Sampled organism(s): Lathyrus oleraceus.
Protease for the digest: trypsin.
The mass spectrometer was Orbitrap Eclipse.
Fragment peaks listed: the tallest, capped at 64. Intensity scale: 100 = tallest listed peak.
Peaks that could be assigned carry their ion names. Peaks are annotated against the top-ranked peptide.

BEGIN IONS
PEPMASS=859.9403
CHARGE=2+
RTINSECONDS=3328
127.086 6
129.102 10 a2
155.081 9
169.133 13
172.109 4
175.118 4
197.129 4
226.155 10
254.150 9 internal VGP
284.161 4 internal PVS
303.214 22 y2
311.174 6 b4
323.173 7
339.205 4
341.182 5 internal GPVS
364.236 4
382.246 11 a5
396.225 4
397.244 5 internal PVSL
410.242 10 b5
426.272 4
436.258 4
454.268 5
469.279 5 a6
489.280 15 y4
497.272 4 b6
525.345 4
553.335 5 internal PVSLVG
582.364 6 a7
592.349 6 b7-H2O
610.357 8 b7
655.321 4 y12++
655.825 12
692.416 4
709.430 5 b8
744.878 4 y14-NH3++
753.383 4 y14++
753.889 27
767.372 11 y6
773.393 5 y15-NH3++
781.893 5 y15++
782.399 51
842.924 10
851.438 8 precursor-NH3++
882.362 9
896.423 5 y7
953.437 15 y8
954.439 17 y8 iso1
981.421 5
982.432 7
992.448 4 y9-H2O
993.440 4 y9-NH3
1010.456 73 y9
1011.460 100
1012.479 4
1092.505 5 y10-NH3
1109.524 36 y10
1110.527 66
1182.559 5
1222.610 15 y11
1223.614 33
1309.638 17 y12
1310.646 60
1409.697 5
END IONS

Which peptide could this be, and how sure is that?
1) GVGPVSLVGGEYDADRK, probability 99%

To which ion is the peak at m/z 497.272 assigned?
m/z 497.272 is assigned as b6, that is, the first 6 residues (GVGPVS), charge 1+.

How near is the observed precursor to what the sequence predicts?
That is an error of +1.5 ppm, since the calculated m/z is 859.9390.

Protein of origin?
Protein TIC110, chloroplastic (TIC110, O24303, Pisum sativum), residues 384 to 400; it is shared, with other genes numbering 1.

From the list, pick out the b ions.
b4, b5, b6, b7 and b8.